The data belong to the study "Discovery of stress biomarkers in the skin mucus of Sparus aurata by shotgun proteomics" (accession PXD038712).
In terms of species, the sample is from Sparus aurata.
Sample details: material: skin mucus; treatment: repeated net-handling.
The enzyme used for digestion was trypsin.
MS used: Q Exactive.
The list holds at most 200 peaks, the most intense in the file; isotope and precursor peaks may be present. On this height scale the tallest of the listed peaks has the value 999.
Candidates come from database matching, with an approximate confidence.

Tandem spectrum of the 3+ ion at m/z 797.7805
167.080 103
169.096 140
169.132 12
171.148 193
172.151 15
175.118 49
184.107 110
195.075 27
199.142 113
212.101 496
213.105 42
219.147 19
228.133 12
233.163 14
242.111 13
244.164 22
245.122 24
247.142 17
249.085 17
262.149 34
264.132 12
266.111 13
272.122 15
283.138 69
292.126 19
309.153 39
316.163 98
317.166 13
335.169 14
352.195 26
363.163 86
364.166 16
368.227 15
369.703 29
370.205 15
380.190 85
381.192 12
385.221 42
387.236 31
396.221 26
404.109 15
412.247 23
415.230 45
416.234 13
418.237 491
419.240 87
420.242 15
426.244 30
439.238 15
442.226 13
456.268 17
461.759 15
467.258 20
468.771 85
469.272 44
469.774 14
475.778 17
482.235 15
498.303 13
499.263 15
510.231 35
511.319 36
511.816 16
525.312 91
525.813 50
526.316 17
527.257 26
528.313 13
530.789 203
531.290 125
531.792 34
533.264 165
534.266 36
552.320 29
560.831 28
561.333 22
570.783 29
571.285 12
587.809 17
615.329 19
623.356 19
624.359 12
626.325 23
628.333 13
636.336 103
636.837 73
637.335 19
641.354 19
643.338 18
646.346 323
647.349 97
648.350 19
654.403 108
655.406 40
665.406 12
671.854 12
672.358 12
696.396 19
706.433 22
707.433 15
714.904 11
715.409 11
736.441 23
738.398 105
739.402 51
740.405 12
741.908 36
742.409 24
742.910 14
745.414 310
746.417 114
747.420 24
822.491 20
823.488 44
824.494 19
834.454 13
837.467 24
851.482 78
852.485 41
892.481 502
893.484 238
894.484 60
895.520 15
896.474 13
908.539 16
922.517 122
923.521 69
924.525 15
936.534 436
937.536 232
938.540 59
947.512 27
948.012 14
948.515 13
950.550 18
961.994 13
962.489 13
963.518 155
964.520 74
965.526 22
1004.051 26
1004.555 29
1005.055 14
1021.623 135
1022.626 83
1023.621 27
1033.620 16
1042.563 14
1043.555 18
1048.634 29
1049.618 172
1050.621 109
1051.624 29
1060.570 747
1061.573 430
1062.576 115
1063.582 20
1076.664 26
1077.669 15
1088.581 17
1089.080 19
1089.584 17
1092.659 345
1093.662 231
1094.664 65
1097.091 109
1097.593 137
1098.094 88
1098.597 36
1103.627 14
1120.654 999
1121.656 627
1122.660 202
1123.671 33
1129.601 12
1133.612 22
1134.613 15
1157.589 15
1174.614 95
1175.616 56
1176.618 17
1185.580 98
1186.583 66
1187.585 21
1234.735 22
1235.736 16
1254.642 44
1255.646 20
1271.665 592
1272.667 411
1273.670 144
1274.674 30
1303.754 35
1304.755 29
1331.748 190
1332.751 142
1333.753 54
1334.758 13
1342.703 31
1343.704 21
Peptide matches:
  VVWLRPANIAPNPAFVLDGVSR - high
PTMs: none | Formula: C111H175N31O28 | Monoisotopic mass: 2390.3223 Da | Precursor mass error: -1.1 ppm | Share of listed intensity explained: 87% | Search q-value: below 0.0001 | Protein match: Calpain-1 catalytic subunit-like (LOC115565931, A0A671WT99) | Location: 73-94 | Observed mass: 2390.320 Da
Fragment matches:
y1	175.118
y2	262.149
y4	418.237
y5	533.264
y6	646.346
y7	745.414
y8	892.481
y9	963.518
y10	1060.570
y10(2+)	530.789
y11	1174.614
y11(2+)	587.809
y12	1271.665
y12(2+)	636.336
y13	1342.703
y13(2+)	671.854
y18(2+)	947.512
y19(2+)	1004.051
y20(2+)	1097.091
b2	199.142
b3	385.221
b4	498.303
b5	654.403
b7	822.491
b8	936.534
b8(2+)	468.771
b9	1049.618
b9(2+)	525.312
b10	1120.654
b10(2+)	560.831
b12	1331.748
b13(2+)	714.904
y2-NH3	245.122
y6-H2O	628.333
y10-H2O	1042.563
y11-NH3	1157.589
y12-NH3	1254.642
y20-NH3(2+)	1088.581
b10-NH3	1103.627
b10-NH3(2+)	552.320
b14-NH3(2+)	741.908
a2	171.148
a8	908.539
a9	1021.623
a10	1092.659
a12	1303.754
internal-PA	169.096
internal-PN-CO	184.107
internal-PN	212.101
internal-FV-CO	219.147
internal-NI	228.133
internal-FV	247.142
internal-DGV	272.122
internal-PAN	283.138
internal-PNP	309.153
internal-PAF	316.163
internal-ANIA	370.205
internal-APNP	380.190
internal-PANI	396.221
internal-PAFV	415.230
internal-RPAN	439.238
internal-WLR	456.268
internal-PANIA	467.258
internal-PNPAF	527.257
internal-PAFVL	528.313
internal-PNPAFV	626.325
internal-PAFVLD	643.338
a2 iso1	172.151
internal-PN iso1	213.105
internal-PAF iso1	317.166
internal-APNP iso1	381.192
internal-PAFV iso1	416.234
y4 iso1	419.240
y4 iso2	420.242
b8(2+) iso1	469.272
b8(2+) iso2	469.774
b9(2+) iso1	525.813
b9(2+) iso2	526.316
y10(2+) iso1	531.290
y10(2+) iso2	531.792
y5 iso1	534.266
b10(2+) iso1	561.333
y12(2+) iso1	636.837
y12(2+) iso2	637.335
y6 iso1	647.349
y6 iso2	648.350
b5 iso1	655.406
y13(2+) iso1	672.358
b13(2+) iso1	715.409
b14-NH3(2+) iso1	742.409
b14-NH3(2+) iso2	742.910
y7 iso1	746.417
y7 iso2	747.420
y8 iso1	893.484
y8 iso2	894.484
b8 iso1	937.536
b8 iso2	938.540
y18(2+) iso1	948.012
y18(2+) iso2	948.515
y9 iso1	964.520
y9 iso2	965.526
y19(2+) iso1	1004.555
y19(2+) iso2	1005.055
a9 iso1	1022.626
a9 iso2	1023.621
b9 iso1	1050.621
b9 iso2	1051.624
y10 iso1	1061.573
y10 iso2	1062.576
y10 iso3	1063.582
y20-NH3(2+) iso1	1089.080
y20-NH3(2+) iso2	1089.584
a10 iso1	1093.662
a10 iso2	1094.664
y20(2+) iso1	1097.593
y20(2+) iso2	1098.094
y20(2+) iso3	1098.597
b10 iso1	1121.656
b10 iso2	1122.660
b10 iso3	1123.671
y11 iso1	1175.616
y11 iso2	1176.618
y12-NH3 iso1	1255.646
y12 iso1	1272.667
y12 iso2	1273.670
y12 iso3	1274.674
a12 iso1	1304.755
b12 iso1	1332.751
b12 iso2	1333.753
b12 iso3	1334.758
y13 iso1	1343.704